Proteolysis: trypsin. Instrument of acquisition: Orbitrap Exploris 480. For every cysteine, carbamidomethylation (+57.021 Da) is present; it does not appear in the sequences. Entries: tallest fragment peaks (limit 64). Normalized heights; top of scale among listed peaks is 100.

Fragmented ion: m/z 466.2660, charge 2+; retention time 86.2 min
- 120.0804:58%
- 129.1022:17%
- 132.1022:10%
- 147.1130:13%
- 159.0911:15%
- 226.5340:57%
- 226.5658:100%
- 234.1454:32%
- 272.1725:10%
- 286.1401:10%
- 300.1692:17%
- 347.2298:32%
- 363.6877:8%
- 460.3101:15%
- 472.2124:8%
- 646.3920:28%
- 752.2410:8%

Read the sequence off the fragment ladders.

The precursor appears at m/z 466.2660 with charge 2+; its neutral mass is 930.517 Da.

y ladder, read from the C-terminal end, beginning with water plus a proton (19.018):
y1 147.1130: +128.0952 = K
y2 234.1454: +87.0324 = S
y3 347.2298: +113.0844 = L/I
y4 460.3101: +113.0803 = L/I
y5 646.3920: +186.0819 = W
Last y ion to MH+: 285.13 = a gap that may be E + R, or V + W (this step gives no order)

Putting the steps together: {285.13}WLLSK. This is not a full sequence. L = Leu or Ile.

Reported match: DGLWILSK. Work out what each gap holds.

285.13 = DGL (calculated 285.132)
Peptide mass: 930.517 Da (calculated).

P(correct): 99%
Assigned peaks:
| m/z | ion |
|---|---|
| 147.1130 | y1 |
| 234.1454 | y2 |
| 347.2298 | y3 |
| 460.3101 | y4 |
| 646.3920 | y5 |
| 286.1401 | b3 |
| 129.1022 | y1-H2O |
| 159.0911 | immonium W |